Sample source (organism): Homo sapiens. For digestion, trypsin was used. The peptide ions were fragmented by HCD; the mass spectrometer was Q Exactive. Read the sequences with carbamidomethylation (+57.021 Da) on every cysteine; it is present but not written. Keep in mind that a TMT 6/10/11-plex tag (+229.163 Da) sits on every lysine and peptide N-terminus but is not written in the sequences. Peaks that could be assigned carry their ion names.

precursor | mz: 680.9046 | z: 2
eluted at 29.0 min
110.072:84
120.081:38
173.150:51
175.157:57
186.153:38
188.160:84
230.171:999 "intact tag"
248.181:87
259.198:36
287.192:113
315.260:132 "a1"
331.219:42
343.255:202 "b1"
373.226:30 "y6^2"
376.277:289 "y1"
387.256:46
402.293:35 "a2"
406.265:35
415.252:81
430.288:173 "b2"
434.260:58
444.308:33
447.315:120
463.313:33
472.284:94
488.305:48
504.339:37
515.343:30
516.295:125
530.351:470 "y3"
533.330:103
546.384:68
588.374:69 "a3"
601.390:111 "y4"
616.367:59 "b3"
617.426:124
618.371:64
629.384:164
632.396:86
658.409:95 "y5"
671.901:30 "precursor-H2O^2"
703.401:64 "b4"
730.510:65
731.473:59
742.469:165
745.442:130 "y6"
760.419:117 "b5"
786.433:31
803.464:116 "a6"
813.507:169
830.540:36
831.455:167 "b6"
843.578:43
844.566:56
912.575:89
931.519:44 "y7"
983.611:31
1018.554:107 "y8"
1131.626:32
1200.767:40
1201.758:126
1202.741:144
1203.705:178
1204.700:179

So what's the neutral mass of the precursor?
Multiplying (m/z − 1.00728) by 2 gives a neutral mass of 1359.795 Da.

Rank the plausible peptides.
LSWSGAPGK 99%
Likely interfering peptide: GQTLLAVAK (2+, m/z 679.94): b2 415.252, y2 447.315, b3 516.295, y3 546.384, b4 629.384, b5 742.469, b6 813.507, b7 912.575, b8 983.611